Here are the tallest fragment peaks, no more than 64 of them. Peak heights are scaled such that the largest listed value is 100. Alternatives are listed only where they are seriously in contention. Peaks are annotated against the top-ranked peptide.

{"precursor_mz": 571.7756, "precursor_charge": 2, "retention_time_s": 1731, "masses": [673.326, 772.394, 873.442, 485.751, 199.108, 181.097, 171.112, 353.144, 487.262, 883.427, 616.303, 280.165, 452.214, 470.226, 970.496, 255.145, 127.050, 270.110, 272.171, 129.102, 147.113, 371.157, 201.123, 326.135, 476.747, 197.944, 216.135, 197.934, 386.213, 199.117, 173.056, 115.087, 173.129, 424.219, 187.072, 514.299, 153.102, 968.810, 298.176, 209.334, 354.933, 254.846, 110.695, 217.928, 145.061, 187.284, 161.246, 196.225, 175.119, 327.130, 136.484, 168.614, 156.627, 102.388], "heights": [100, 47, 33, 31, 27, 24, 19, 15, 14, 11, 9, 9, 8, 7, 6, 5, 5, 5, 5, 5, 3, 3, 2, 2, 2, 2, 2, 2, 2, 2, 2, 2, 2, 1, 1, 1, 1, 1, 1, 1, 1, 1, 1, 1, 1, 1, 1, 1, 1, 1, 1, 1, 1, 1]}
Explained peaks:
| m/z | ion |
|---|---|
| 175.119 | y1 |
| 272.171 | y2 |
| 386.213 | y3 |
| 487.262 | y4 |
| 616.303 | y5 |
| 673.326 | y6 |
| 772.394 | y7 |
| 873.442 | y8 |
| 970.496 | y9 |
| 485.751 | y9(2+) |
| 173.056 | b2 |
| 270.110 | b3 |
| 371.157 | b4 |
| 470.226 | b5 |
| 255.145 | y2-NH3 |
| 476.747 | y9-H2O(2+) |
| 353.144 | b4-H2O |
| 452.214 | b5-H2O |
| 145.061 | a2 |
| 171.112 | internal PT-CO |
| 173.129 | internal TV-CO |
| 181.097 | internal PT-H2O |
| 187.072 | internal GE |
| 199.108 | internal PT |
| 201.123 | internal TV |
| 280.165 | internal PTV-H2O |
| 298.176 | internal PTV |
Best match: GDPTVGETNPR (prob. 0.99)
PTMs: none
Molecular formula: C46H75N15O19
Monoisotopic mass: 1141.5364 Da
Precursor mass error: +0.2 ppm
Organism: Homo sapiens

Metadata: Sample source (organism): Homo sapiens. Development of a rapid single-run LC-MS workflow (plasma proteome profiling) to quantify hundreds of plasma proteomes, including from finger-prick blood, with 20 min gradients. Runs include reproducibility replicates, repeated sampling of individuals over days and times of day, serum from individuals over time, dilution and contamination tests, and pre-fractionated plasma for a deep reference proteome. Sample conditions: extract: depleted plasma, basic reversed-phase peptide fraction; fraction: 7. Fragmentation used: HCD.